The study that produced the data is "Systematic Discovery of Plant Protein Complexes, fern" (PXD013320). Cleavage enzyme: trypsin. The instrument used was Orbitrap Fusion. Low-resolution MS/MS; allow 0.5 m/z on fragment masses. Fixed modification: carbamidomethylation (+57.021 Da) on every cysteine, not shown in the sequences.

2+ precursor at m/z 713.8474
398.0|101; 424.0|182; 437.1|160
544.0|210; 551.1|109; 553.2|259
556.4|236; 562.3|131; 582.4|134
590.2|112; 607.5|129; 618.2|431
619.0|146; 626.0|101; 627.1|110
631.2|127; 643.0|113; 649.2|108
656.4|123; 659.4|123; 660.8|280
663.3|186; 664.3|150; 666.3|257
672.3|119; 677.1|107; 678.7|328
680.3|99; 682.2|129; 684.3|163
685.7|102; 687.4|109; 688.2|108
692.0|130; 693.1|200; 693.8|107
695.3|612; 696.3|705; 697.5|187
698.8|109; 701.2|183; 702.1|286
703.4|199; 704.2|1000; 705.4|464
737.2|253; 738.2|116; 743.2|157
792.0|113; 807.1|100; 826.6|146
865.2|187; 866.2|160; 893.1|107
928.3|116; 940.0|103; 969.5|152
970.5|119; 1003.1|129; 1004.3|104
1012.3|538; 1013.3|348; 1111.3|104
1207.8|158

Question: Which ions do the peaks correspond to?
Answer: {"y3": 424.0, "y4": 553.2, "y5": 666.3, "y6": 737.2, "y7": 865.2, "y8": 1012.3, "y9": 1111.3, "y9^2": 556.4, "b5": 562.3, "b5-H2O": 544.0, "b7-H2O": 743.2, "y11^2 or y5-NH3": 649.2, "y6 13C": 738.2, "y8 13C": 1013.3}

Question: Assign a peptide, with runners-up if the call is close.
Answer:
1) EDAVFQALEYNK (0.99)